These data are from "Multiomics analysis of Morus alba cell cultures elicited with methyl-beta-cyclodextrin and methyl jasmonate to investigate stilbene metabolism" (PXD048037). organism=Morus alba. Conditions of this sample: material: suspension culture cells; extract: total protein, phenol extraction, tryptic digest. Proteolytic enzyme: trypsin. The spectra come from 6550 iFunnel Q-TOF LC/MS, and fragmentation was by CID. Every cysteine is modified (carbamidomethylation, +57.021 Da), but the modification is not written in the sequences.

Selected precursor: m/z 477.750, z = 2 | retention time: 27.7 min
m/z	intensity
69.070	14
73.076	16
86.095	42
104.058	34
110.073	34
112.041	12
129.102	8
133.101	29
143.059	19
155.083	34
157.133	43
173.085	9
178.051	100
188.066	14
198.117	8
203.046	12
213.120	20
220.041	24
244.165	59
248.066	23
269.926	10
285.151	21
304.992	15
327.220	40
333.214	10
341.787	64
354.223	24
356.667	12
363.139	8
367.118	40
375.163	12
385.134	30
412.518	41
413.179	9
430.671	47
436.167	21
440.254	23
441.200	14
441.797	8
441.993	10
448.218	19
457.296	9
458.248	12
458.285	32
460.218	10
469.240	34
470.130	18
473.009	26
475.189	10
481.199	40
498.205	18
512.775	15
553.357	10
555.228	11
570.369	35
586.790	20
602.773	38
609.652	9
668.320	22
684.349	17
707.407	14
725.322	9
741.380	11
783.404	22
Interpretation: CSHLGRPK
Confidence: 0.95
Competing matches: -
PTMs: only the fixed ones | Elemental formula: C39H67N15O11S | Calculated mass: 953.4865 Da | Cleavages seen: 5 of 7 | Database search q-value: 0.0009 | Protein match: Phosphoglycerate kinase (L484_003013, W9QWX1) | Residues: 62-69
What each peak is:
ion	m/z
y2	244.165
y4	457.296
y5	570.369
y6++	354.223
b2	248.066
b3	385.134
b4	498.205
b5	555.228
y1-H2O	129.102
y4-NH3	440.254
y5-NH3	553.357
b3-H2O	367.118
p-NH3++	469.240
immonium L/I	86.095
immonium H	110.073